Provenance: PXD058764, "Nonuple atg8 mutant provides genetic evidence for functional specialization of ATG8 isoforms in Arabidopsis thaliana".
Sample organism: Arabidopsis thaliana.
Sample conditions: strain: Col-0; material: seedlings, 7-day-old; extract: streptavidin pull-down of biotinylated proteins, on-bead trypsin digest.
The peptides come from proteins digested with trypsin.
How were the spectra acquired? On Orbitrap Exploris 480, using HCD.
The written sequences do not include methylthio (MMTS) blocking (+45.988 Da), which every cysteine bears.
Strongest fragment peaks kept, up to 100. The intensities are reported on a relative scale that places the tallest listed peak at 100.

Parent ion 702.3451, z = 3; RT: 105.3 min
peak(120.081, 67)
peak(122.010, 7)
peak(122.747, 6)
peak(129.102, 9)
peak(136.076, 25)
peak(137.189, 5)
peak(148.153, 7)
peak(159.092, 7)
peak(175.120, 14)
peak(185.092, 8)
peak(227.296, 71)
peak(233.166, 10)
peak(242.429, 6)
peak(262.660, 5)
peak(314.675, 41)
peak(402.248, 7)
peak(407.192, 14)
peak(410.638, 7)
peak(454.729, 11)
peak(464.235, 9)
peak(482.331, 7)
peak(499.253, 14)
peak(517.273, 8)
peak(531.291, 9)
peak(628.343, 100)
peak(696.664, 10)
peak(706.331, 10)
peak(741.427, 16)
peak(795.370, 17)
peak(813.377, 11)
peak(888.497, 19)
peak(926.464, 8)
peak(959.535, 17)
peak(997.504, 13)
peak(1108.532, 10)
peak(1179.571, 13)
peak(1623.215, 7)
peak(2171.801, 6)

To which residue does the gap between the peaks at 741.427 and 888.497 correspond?
A gap of 147.070 fits phenylalanine (F), residue mass 147.068.

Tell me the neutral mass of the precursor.
Applying (m/z − 1.00728) × 3 yields 2104.013 Da.

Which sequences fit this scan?
PSPASASNTLACAFLPGVAER - 0.99

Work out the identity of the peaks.
120.081 is imm. F, 175.120 is y1, 185.092 is b2, 314.675 is y6++, 531.291 is y5, 628.343 is y6, 696.664 is precursor-NH3+++, 741.427 is y7, 795.370 is b9-H2O, 813.377 is b9, 888.497 is y8, 926.464 is b10, 959.535 is y9, 997.504 is b11, 1108.532 is y10, 1179.571 is y11

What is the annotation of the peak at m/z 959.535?
The ion y9 gives the peak at m/z 959.535; it corresponds to the last 9 residues (AFLPGVAER), charge 1+.

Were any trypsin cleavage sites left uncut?
None present.